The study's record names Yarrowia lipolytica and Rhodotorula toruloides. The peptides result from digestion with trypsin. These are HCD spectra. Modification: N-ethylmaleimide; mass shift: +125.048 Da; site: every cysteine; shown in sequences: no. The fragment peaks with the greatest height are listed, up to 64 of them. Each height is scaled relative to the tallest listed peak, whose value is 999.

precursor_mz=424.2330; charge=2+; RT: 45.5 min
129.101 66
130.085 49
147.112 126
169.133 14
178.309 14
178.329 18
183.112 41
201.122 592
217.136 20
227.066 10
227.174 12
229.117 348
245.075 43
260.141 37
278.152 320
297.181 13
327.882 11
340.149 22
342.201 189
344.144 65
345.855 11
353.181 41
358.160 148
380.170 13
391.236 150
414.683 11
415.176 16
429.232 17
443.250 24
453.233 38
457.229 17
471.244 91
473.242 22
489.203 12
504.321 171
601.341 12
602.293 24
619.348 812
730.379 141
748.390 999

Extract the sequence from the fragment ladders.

The precursor sits at m/z 424.2330 with charge 2+, so the neutral mass is 846.451 Da.

y ions in order from the C-terminus, measured from water plus a proton (19.018):
y1 147.112: +128.094 = K
y2 278.152: +131.040 = M
y3 391.236: +113.084 = L/I
y4 504.321: +113.085 = L/I
y5 619.348: +115.027 = D
y6 748.390: +129.042 = E
Intact peptide (MH+) less the final y ion: 99.07 = V

b ions: N-terminus first, starting mass one proton (1.007):
b2 229.117: +228.110 = a gap (could be D + L/I, or E + V, or M + P, in either order)
b3 344.144: +115.027 = D
b4 457.229: +113.085 = L/I
(MH+ - H2O) less the final b ion: 372.22 = a gap of unknown composition

The peptide assignment is VEDLLMK, for which the calculated mass is 846.452 Da. The mass differences alone cannot distinguish L from I.

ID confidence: very strong
Assigned peaks: y1-H2O 129.10, y1-NH3 130.09, y1 147.11, a2 201.12, int(ED-H2O) 227.07, int(LL) 227.17, b2 229.12, int(ED) 245.08, y2-H2O 260.14, y2 278.15, int(EDL-H2O) 340.15, int(DLL) 342.20, b3 344.14, int(EDL) 358.16, y3 391.24, a4 429.23, b4 457.23, int(EDLL) 471.24, int(DLLM) 473.24, y4 504.32, y5-H2O 601.34, y5 619.35, y6-H2O 730.38, y6 748.39